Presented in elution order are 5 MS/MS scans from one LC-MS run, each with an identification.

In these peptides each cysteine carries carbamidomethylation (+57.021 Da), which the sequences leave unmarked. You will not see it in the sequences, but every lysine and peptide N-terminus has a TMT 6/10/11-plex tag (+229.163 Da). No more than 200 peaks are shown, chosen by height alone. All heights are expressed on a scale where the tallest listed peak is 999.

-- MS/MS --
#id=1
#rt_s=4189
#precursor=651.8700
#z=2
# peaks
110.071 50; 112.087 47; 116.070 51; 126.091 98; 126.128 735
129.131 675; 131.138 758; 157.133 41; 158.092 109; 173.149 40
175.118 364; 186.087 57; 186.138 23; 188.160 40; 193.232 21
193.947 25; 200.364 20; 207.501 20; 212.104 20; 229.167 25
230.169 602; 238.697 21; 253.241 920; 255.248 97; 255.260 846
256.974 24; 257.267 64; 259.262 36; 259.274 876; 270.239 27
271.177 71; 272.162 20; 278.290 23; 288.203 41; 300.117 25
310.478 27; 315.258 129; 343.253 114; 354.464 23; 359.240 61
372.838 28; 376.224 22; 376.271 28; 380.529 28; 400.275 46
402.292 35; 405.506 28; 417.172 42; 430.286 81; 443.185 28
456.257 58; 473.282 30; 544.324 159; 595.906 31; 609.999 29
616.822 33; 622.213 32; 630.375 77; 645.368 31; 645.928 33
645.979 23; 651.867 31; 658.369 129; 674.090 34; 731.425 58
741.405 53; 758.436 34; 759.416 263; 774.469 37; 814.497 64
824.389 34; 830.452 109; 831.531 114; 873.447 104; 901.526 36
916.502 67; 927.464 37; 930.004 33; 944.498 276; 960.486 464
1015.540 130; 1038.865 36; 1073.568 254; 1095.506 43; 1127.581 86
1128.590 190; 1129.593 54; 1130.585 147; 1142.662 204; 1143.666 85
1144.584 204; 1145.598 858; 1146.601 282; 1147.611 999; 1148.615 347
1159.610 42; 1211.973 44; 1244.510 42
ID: LSNNTANALR
Match confidence: 99%
Modified residues: only the fixed ones | Neutral mass: 1301.725 Da | Order taken from the database: none
Assigned peaks:
* 175.118 = y1
* 288.203 = y2
* 359.240 = y3
* 473.282 = y4
* 645.368 = y6
* 873.447 = y8
* 960.486 = y9
* 343.253 = b1
* 430.286 = b2
* 544.324 = b3
* 658.369 = b4
* 759.416 = b5
* 830.452 = b6
* 944.498 = b7
* 1015.540 = b8
* 158.092 = y1-NH3
* 271.177 = y2-NH3
* 456.257 = y4-NH3
* 741.405 = b5-H2O
* 927.464 = b7-NH3
* 315.258 = a1
* 402.292 = a2
* 630.375 = a4
* 731.425 = a5
* 916.502 = a7
* 651.867 = prec^2
* 417.172 = int. SNNT
* 112.087 = immonium R-NH3
* 230.169 = intact tag
* 126.128 = reporter
* 129.131 = reporter
* 131.138 = reporter

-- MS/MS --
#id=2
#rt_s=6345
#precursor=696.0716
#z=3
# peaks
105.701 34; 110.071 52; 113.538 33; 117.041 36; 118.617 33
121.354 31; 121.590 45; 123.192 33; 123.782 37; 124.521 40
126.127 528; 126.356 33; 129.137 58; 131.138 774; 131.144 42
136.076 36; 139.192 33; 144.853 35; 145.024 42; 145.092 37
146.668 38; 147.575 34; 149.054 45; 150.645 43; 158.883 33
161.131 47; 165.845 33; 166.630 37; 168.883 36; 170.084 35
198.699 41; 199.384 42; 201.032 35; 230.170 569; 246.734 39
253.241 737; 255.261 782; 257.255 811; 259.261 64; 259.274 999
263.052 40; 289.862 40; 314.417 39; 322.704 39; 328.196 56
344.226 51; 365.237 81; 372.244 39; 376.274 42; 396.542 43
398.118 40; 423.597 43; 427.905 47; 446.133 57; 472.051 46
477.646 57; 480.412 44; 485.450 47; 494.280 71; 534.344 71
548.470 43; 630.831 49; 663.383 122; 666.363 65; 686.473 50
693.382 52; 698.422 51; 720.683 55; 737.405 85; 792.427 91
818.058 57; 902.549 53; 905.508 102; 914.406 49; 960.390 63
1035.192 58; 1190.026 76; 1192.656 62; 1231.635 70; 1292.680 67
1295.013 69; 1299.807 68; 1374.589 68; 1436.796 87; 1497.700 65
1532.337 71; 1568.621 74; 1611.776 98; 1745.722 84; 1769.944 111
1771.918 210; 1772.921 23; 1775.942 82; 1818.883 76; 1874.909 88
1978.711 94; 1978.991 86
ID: YTTAASKLEEASK
Match confidence: 90%
Modified residues: only the fixed ones | Neutral mass: 2085.193 Da | Order taken from the database: Y1-T2, T3-A4, S6-K7, A11-S12
Assigned peaks:
* 376.274 = y1
* 534.344 = y3
* 663.383 = y4
* 792.427 = y5
* 905.508 = y6
* 494.280 = b2
* 666.363 = b4
* 737.405 = b5
* 365.237 = a1
* 136.076 = immonium Y
* 230.170 = intact tag
* 126.127 = reporter
* 129.137 = reporter
* 131.138 = reporter
* 131.144 = reporter

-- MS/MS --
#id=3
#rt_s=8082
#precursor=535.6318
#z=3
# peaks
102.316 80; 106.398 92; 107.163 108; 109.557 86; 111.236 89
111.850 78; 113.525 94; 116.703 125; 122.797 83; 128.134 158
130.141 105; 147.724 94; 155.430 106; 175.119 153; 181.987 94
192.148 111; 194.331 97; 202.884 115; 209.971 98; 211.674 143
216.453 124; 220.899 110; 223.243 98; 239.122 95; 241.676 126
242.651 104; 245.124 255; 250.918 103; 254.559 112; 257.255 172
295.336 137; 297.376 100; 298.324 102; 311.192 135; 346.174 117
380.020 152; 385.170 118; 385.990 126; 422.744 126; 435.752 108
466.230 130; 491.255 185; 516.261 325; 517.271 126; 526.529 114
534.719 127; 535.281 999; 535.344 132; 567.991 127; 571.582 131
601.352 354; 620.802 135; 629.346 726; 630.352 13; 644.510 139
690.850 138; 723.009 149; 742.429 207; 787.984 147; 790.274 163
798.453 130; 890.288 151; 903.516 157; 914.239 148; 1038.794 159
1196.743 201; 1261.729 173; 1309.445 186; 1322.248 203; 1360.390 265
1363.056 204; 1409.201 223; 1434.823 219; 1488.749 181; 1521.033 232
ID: GGDGLLQSLTATSR
Match confidence: 90%
Modified residues: only the fixed ones | Protein: Uncharacterized protein (MGAL_10B001404, A0A8B6CWY0) | Neutral mass: 1603.874 Da | Order taken from the database: G1-G4, Q7-S13
Assigned peaks:
* 175.119 = y1
* 516.261 = b4
* 629.346 = b5
* 742.429 = b6
* 245.124 = y2-NH3
* 346.174 = y3-NH3
* 517.271 = y5-H2O
* 601.352 = a5
* 128.134 = reporter
* 130.141 = reporter
* 630.352 = b5 M+1

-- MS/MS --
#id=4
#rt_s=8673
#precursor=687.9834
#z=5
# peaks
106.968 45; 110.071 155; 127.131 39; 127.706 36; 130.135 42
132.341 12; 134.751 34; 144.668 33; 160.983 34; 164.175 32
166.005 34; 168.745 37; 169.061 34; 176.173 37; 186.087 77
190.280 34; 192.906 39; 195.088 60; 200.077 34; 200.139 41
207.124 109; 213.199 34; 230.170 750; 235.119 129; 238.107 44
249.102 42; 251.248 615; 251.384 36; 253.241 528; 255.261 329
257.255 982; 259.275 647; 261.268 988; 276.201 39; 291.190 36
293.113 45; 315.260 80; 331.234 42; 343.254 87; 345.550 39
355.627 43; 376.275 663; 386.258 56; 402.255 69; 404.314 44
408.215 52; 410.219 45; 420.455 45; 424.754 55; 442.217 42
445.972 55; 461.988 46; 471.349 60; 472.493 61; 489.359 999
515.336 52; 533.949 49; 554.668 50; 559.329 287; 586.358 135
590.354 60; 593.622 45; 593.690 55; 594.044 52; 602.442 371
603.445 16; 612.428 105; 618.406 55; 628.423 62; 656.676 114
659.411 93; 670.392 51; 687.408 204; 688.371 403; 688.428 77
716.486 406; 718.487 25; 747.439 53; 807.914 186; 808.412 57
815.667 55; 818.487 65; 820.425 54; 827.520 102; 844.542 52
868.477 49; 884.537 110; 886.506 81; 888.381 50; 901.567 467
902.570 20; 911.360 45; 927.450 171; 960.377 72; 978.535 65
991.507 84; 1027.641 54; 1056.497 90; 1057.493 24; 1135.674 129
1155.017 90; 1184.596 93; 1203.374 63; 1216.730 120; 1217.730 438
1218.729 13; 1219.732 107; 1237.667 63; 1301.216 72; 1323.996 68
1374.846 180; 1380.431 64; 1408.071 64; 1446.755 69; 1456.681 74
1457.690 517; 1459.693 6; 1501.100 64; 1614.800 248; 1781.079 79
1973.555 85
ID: LTDEIRDEIANDPMKTPHGQNLLK
Match confidence: 90%
Modified residues: only the fixed ones | Neutral mass: 3434.881 Da | Order taken from the database: T2-D3, E4-D12, P13-T16, P17-H18
Assigned peaks:
* 376.275 = y1
* 489.359 = y2
* 602.442 = y3
* 716.486 = y4
* 844.542 = y5
* 901.567 = y6
* 1135.674 = y8
* 343.254 = b1
* 559.329 = b3
* 1614.800 = b12
* 807.914 = b12^2
* 471.349 = y2-H2O
* 827.520 = y5-NH3
* 884.537 = y6-NH3
* 1184.596 = b8-NH3
* 315.260 = a1
* 586.358 = int. PMK
* 590.354 = int. MKT
* 687.408 = int. PMKT
* 110.071 = immonium H
* 230.170 = intact tag
* 127.131 = reporter
* 130.135 = reporter
* 603.445 = y3 M+1
* 808.412 = b12^2 M+1
* 902.570 = y6 M+1

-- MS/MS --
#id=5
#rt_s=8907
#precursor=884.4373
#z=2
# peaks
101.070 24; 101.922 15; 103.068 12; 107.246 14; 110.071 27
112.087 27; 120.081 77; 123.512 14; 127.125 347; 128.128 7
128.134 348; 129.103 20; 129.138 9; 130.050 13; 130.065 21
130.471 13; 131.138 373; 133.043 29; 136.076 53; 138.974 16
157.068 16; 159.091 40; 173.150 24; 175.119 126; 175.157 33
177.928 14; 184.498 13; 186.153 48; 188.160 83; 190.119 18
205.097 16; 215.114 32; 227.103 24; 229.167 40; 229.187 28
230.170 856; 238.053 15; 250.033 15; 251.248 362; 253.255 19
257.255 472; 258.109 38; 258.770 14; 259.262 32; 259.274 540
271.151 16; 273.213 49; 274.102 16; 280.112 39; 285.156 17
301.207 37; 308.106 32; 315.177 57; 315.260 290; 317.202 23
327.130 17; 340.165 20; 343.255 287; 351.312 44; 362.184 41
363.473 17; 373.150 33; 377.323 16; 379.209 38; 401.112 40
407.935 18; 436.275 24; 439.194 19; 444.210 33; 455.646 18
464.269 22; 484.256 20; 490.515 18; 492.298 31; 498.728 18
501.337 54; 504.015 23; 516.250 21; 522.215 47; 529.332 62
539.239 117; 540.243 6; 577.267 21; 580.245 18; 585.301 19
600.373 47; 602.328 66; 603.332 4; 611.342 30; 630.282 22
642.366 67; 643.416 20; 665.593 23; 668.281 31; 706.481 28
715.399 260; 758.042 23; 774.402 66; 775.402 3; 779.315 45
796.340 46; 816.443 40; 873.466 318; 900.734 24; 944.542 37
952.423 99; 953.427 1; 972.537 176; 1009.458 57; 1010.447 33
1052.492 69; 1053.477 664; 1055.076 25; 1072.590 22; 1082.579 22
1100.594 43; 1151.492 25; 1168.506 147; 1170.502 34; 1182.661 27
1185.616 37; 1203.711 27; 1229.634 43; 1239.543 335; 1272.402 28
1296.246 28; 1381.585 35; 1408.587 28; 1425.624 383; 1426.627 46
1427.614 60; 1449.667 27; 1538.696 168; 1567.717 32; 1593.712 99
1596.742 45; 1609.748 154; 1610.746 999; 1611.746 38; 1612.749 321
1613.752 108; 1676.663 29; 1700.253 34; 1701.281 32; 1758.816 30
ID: LWADTGVQECFGR
Match confidence: 99%
Modified residues: only the fixed ones | Protein: Guanine nucleotide-binding protein G(O) subunit alpha (MGAL_10B080115, A0A8B6BYM8) | Neutral mass: 1766.860 Da | Order taken from the database: F11-G12
Assigned peaks:
* 175.119 = y1
* 379.209 = y3
* 539.239 = y4
* 668.281 = y5
* 796.340 = y6
* 952.423 = y8
* 1053.477 = y9
* 1168.506 = y10
* 1239.543 = y11
* 1425.624 = y12
* 343.255 = b1
* 529.332 = b2
* 600.373 = b3
* 715.399 = b4
* 816.443 = b5
* 873.466 = b6
* 972.537 = b7
* 1100.594 = b8
* 1229.634 = b9
* 215.114 = y2-NH3
* 362.184 = y3-NH3
* 522.215 = y4-NH3
* 779.315 = y6-NH3
* 1408.587 = y12-NH3
* 1082.579 = b8-H2O
* 315.260 = a1
* 501.337 = a2
* 944.542 = a7
* 274.102 = int. DTG
* 285.156 = int. GVQ
* 373.150 = int. WAD
* 101.070 = immonium Q
* 112.087 = immonium R-NH3
* 120.081 = immonium F
* 133.043 = immonium C(cam)
* 159.091 = immonium W
* 230.170 = intact tag
* 127.125 = reporter
* 128.128 = reporter
* 128.134 = reporter
* 129.138 = reporter
* 131.138 = reporter
* 540.243 = y4 M+1
* 953.427 = y8 M+1
* 1426.627 = y12 M+1

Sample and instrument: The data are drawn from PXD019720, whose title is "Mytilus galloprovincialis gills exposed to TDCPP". Source species: Mytilus galloprovincialis. Mediterranean mussels were exposed for 7 and 28 days to seawater (control), an acetone solvent control, or 10 µg/L of the flame retardant TDCPP, and their gill proteomes were compared. Gill protein pools from the six treatments were labelled with TMT 6-plex, with one pool per treatment in each of three multiplexed experiments. Each experiment was split into eight high-pH reversed-phase fractions. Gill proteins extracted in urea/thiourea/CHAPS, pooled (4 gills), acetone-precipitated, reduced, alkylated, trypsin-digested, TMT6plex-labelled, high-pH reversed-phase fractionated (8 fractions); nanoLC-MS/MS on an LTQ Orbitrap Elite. Sample details: run type: fraction series; material: gills; mixed conditions: control, solvent control (acetone) and TDCPP 10 µg/L at 7 and 28 days; extract: high pH reversed-phase peptide fraction; fraction: fraction 5. Proteolysis: trypsin. Acquired on LTQ Orbitrap Elite.